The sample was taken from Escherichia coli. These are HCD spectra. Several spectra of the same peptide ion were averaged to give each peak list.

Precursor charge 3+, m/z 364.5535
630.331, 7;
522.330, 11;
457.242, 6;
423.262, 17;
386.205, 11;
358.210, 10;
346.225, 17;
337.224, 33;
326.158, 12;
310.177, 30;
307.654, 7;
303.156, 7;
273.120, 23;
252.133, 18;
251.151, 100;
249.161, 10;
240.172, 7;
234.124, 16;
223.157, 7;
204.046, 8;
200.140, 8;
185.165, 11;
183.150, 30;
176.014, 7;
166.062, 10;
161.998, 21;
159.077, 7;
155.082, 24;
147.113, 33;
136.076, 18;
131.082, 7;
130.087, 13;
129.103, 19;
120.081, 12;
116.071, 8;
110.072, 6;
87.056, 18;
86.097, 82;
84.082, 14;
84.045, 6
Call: SANIALVLYK
Confidence: 0.99
Other possibilities: none in contention
Source protein: Large ribosomal subunit protein uL2 (rplB, P60422); Position in protein: 88-97; Protein's organism: Escherichia coli; Stretches of unproven order: S1-A2
Explained peaks: 147.113 [y1] | 310.177 [y2] | 423.262 [y3] | 522.330 [y4] | 159.077 [b2] | 273.120 [b3] | 386.205 [b4] | 457.242 [b5] | 129.103 [y1-H2O] | 130.087 [y1-NH3] | 131.082 [a2] | 358.210 [a4] | 84.082 [imm. K-NH3] | 86.097 [imm. L/I] | 87.056 [imm. N] | 136.076 [imm. Y]